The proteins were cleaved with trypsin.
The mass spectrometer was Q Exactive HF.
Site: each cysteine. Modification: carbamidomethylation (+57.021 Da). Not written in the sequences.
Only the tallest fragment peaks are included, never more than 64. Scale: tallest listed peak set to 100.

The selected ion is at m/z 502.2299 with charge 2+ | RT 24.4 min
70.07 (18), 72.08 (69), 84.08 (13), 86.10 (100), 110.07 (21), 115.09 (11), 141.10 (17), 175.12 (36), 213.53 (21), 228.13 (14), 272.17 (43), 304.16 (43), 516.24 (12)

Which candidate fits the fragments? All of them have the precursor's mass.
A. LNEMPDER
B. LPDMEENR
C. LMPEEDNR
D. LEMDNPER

A (LNEMPDER).

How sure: near certain
Annotated peaks:
175.12 y1
304.16 y2
516.24 y4
228.13 b2
70.07 imm. P
86.10 imm. L/I